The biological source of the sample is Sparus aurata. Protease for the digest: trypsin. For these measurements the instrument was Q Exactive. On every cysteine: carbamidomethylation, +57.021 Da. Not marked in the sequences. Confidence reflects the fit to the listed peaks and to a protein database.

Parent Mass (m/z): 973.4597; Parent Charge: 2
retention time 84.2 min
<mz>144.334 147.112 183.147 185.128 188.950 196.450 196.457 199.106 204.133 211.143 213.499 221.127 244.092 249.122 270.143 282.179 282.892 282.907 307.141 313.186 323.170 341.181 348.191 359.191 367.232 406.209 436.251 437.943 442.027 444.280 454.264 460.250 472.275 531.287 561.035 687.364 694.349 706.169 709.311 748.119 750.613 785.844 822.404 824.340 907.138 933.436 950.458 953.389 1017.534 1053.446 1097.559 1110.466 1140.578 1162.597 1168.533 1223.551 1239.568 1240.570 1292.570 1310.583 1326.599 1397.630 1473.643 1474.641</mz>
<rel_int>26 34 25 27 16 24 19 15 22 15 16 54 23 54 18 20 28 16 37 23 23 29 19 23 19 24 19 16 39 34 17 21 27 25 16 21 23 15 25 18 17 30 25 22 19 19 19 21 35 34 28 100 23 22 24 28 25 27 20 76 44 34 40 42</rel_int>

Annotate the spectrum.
{"y1 +K": 147.112, "y2 +G": 204.133, "y4 +QQ": 460.250, "y5 +A": 531.287, "y6 +Y": 694.349, "y7 +Q": 822.404, "y8 +Q": 950.458, "y10 +SM": 1168.533, "y11 +A": 1239.568, "y12 +S": 1326.599, "y13 +A": 1397.630, "b2 +TF": 249.122, "b3 +V": 348.191, "y8-NH3": 933.436, "a2": 221.127, "y11 13C": 1240.570}

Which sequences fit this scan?
TFVSNASASMQQYAQQGK 99%
Further peaks fit a co-eluting peptide: IASSLYSLGTQDSTDVCK/2 at m/z 972.97, with b2 185.128, y2 307.141, b4 359.191, y3 406.209, b5 472.275, y6 709.311, y7 824.340, y9 1053.446, y10 1110.466, y11 1223.551, y12 1310.583, y13 1473.643